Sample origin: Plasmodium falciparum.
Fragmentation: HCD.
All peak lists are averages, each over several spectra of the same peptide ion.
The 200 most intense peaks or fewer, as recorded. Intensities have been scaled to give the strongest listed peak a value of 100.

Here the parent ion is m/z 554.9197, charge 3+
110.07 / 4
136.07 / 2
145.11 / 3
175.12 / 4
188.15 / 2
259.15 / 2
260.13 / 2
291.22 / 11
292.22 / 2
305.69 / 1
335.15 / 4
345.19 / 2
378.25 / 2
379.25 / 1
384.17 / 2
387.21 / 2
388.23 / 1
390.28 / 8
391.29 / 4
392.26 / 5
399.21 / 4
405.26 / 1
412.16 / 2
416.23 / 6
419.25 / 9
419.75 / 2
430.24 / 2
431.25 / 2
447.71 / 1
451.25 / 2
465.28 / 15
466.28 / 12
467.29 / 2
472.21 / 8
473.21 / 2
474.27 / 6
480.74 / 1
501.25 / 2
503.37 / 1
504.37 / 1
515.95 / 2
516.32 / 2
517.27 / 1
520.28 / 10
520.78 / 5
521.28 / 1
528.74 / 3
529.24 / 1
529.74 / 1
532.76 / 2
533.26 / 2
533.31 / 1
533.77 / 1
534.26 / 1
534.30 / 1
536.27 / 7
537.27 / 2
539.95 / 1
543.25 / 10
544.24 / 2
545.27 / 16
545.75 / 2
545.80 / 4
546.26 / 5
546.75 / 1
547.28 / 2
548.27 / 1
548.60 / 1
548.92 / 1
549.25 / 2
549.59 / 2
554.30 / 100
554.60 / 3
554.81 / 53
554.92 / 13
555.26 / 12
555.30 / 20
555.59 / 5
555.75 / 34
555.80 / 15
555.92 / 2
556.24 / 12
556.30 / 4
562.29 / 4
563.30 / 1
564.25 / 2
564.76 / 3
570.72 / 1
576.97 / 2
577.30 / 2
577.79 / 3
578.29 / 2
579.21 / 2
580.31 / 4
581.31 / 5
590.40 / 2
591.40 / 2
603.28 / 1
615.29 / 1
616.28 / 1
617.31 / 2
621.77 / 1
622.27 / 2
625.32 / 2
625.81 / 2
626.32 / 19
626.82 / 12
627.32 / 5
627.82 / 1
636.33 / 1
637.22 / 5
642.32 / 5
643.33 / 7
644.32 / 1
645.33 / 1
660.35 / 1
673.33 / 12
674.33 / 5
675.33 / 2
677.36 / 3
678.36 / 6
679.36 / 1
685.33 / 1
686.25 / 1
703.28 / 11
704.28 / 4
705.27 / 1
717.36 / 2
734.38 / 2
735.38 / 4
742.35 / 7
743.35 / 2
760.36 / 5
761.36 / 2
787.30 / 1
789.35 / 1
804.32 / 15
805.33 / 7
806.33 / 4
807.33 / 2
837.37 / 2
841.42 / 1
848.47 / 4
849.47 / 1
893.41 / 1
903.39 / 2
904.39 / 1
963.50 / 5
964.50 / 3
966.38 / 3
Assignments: y1 at 175.12; y2 at 335.15; y3 at 472.21; y4 at 543.25; y5 at 703.28; y6 at 804.32; y7 at 903.39; b2 at 345.19; b3 at 416.23; b4 at 545.27; b5 at 673.33; b6 at 760.36; y5-NH3 at 686.25; y6-NH3 at 787.30; b6-H2O at 742.35; b7-H2O at 841.42; a3 at 388.23; a4 at 517.27; a5 at 645.33; precursor-H2O^3 at 548.92; precursor-NH3^3 at 549.25; precursor^3 at 554.92; Imm-H at 110.07; whole tag at 145.11; y3 13C at 473.21; y4 13C at 544.24; b4 13C at 546.26; b4 13C2 at 547.28; b4 13C3 at 548.27; precursor-NH3^3 13C at 549.59; precursor^3 13C at 555.26; precursor^3 13C2 at 555.59; precursor^3 13C3 at 555.92; b5 13C at 674.33; b5 13C2 at 675.33; y5 13C at 704.28; y5 13C2 at 705.27; b6-H2O 13C at 743.35; b6 13C at 761.36; y6 13C at 805.33; y6 13C2 at 806.33; y6 13C3 at 807.33; y7 13C at 904.39
Candidate: (itraq4)-AEAEQSVTC(cam)AHC(cam)R, 0.99
Chemical formula: C62[13C]3H107N22[15N]O24S2
Calculated monoisotopic mass: 1661.7372 Da
Bonds covered: 11 of 12